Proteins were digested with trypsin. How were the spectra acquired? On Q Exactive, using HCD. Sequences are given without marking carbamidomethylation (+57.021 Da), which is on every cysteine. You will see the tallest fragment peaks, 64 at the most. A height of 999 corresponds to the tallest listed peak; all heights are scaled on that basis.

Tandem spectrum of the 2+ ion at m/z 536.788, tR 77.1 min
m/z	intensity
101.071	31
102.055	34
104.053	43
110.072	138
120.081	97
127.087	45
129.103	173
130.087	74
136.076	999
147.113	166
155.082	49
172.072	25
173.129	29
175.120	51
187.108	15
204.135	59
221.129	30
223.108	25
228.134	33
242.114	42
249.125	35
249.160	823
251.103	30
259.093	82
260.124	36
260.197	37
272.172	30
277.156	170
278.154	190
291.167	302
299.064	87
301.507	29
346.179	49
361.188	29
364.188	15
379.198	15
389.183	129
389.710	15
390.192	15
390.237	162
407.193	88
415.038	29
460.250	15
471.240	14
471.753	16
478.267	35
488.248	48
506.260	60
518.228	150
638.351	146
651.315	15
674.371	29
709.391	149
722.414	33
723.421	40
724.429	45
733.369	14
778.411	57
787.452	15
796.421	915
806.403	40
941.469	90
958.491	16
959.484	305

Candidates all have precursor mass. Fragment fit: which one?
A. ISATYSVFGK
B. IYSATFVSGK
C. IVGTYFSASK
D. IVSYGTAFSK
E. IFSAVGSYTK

It is B, IYSATFVSGK.

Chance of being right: 99%
Assigned peaks:
120.081,F immonium
129.103,y1-H2O
130.087,y1-NH3
136.076,Y immonium
147.113,y1
187.108,y2-NH3
204.135,y2
221.129,TF-CO internal
223.108,YS-CO internal
242.114,SAT-H2O internal
249.125,TF internal
249.160,a2
251.103,YS internal
260.124,SAT internal
277.156,b2
291.167,y3
346.179,b3-H2O
364.188,b3
389.710,y8-H2O 2+
390.237,y4
407.193,SATF internal
471.240,y9-H2O 2+
638.351,y6
709.391,y7
778.411,y8-H2O
796.421,y8
941.469,y9-H2O
959.484,y9